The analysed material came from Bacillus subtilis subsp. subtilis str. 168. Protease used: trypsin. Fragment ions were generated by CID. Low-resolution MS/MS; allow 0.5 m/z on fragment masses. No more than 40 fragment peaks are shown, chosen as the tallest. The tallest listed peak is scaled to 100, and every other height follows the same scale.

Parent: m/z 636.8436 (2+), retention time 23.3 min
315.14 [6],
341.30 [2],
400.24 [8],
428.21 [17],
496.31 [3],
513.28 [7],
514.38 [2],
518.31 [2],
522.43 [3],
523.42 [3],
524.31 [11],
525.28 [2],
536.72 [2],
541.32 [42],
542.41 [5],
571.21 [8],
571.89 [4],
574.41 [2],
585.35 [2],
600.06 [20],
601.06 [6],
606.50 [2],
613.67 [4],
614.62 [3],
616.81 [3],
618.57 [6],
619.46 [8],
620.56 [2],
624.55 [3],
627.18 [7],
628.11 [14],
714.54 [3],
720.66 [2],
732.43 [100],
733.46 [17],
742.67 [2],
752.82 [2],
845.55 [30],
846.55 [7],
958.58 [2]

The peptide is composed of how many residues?
Residues: 12.

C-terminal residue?
The residue is lysine (K).

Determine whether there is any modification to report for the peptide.
No, there is none to report.

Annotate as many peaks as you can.
518.31 (y4), 619.46 (y5 +T), 732.43 (y6 +I), 845.55 (y7 +I), 958.58 (y8 +L), 315.14 (b4), 428.21 (b5 +L), 541.32 (b6 +I), 714.54 (y6-H2O), 523.42 (b6-H2O), 524.31 (b6-NH3), 400.24 (a5), 513.28 (a6), 628.11 (precursor-H2O^2), 525.28 (b6-NH3 M+1), 542.41 (b6 M+1), 620.56 (y5 M+1), 733.46 (y6 M+1), 846.55 (y7 M+1)

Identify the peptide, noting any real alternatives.
AGADLIITYHAK
Estimated probability: 99%

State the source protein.
Delta-aminolevulinic acid dehydratase (hemB, P30950), residues 305 to 316.

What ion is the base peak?
m/z 732.43, ion y6, the last 6 residues (ITYHAK), charge 1+.

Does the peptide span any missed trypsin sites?
No missed sites.